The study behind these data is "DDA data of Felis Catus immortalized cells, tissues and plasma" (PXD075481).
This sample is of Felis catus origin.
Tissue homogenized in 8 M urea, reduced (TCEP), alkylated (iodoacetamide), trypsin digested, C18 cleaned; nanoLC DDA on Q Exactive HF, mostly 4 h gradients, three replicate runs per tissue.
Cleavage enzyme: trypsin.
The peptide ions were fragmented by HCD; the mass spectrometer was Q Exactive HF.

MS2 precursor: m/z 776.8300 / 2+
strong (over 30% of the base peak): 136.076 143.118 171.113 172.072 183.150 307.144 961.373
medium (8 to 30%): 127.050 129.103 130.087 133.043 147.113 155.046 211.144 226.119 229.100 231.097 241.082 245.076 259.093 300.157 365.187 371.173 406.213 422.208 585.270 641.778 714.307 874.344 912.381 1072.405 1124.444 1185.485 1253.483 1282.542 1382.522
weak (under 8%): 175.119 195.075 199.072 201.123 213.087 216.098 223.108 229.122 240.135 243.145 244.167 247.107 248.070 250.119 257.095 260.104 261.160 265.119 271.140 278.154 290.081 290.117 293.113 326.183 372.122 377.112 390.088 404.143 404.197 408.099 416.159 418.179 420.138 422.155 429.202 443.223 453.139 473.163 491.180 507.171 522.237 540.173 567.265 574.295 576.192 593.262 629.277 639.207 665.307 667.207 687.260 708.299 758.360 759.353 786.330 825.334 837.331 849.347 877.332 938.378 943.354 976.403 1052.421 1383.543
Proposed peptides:
1. GNVPLC[Carbamidomethyl]SC[Carbamidomethyl]C[Carbamidomethyl]VVC[Carbamidomethyl]K (confidence 90%)
Mods: carbamidomethylation on C6, carbamidomethylation on C8, carbamidomethylation on C9 and carbamidomethylation on C12; Elemental formula: C61H105N19O20S4; Calculated mass: 1551.6666 Da; Error: -13.6 ppm; Explained intensity: 33%; Cleavages seen: 10 of 12; Protein's organism: Felis catus; Measured neutral mass: 1551.645 Da
Interpreted peaks: y1-H2O = 129.103 | y1-NH3 = 130.087 | imm. C(cam) = 133.043 | y1 = 147.113 | b2-NH3 = 155.046 | b2 = 172.072 | a3 = 243.145 | b3 = 271.140 | y2-NH3 = 290.117 | y2 = 307.144 | internal PLC[Carbamidomethyl] = 371.173 | internal C[Carbamidomethyl]SC[Carbamidomethyl]-H2O = 390.088 | y3 = 406.213 | internal C[Carbamidomethyl]SC[Carbamidomethyl] = 408.099 | internal C[Carbamidomethyl]C[Carbamidomethyl]V = 420.138 | internal SC[Carbamidomethyl]C[Carbamidomethyl]V = 507.171 | y10²⁺ = 641.778 | y5 = 665.307 | y6 = 825.334 | y7 = 912.381 | y8 = 1072.405 | y9 = 1185.485 | y10 = 1282.542